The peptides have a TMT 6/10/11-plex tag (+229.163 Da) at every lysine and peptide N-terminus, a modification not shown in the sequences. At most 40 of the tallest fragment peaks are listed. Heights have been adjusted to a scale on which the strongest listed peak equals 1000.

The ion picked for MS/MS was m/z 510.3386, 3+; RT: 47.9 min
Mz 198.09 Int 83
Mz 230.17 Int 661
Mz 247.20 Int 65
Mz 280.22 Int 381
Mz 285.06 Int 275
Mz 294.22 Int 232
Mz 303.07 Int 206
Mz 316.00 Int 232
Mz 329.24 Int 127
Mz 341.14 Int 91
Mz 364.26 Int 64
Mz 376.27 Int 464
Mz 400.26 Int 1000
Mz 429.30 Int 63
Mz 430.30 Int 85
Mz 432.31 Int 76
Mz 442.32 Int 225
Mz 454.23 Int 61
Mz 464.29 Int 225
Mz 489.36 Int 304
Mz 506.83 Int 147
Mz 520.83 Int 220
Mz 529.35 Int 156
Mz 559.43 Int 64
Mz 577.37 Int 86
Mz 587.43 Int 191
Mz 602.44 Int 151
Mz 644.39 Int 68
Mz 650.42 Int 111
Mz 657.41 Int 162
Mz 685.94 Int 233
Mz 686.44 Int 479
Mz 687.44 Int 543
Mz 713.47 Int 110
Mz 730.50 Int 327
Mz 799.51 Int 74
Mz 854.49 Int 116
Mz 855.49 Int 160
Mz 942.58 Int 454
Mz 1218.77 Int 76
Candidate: KQPDILK (90%)
Modifications: only the fixed ones | Monoisotopic mass: 1527.9957 Da | Mass error: -1.1 ppm | Share of listed intensity explained: 36% | Bonds covered: 4 of 6 | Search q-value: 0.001 | Species: Drosophila melanogaster | Order taken from the database: Q2-D4
What each peak is:
Mz 198.09 Int 83 [unassigned]
Mz 230.17 Int 661 [tag ion]
Mz 247.20 Int 65 [unassigned]
Mz 280.22 Int 381 [unassigned]
Mz 285.06 Int 275 [unassigned]
Mz 294.22 Int 232 [b(1)++]
Mz 303.07 Int 206 [unassigned]
Mz 316.00 Int 232 [unassigned]
Mz 329.24 Int 127 [unassigned]
Mz 341.14 Int 91 [internal QPD]
Mz 364.26 Int 64 [unassigned]
Mz 376.27 Int 464 [y(1)]
Mz 400.26 Int 1000 [unassigned]
Mz 429.30 Int 63 [unassigned]
Mz 430.30 Int 85 [unassigned]
Mz 432.31 Int 76 [unassigned]
Mz 442.32 Int 225 [unassigned]
Mz 454.23 Int 61 [internal QPDI]
Mz 464.29 Int 225 [b(4)++]
Mz 489.36 Int 304 [y(2)]
Mz 506.83 Int 147 [unassigned]
Mz 520.83 Int 220 [b(5)++]
Mz 529.35 Int 156 [unassigned]
Mz 559.43 Int 64 [a(1)]
Mz 577.37 Int 86 [b(6)++]
Mz 587.43 Int 191 [b(1)]
Mz 602.44 Int 151 [y(3)]
Mz 644.39 Int 68 [unassigned]
Mz 650.42 Int 111 [unassigned]
Mz 657.41 Int 162 [unassigned]
Mz 685.94 Int 233 [unassigned]
Mz 686.44 Int 479 [unassigned]
Mz 687.44 Int 543 [unassigned]
Mz 713.47 Int 110 [unassigned]
Mz 730.50 Int 327 [unassigned]
Mz 799.51 Int 74 [unassigned]
Mz 854.49 Int 116 [unassigned]
Mz 855.49 Int 160 [unassigned]
Mz 942.58 Int 454 [y(6)]
Mz 1218.77 Int 76 [unassigned]

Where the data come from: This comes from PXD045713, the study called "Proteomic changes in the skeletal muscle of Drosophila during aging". The sample was sourced from Drosophila melanogaster. Experimental condition: run type: fraction series; strain: w1118; material: thorax (skeletal muscle), male; mixed conditions: age 1 week and 8 weeks; fraction: 2. Protein cleavage by trypsin. The peptide ions were fragmented by HCD; the mass spectrometer was Orbitrap Fusion.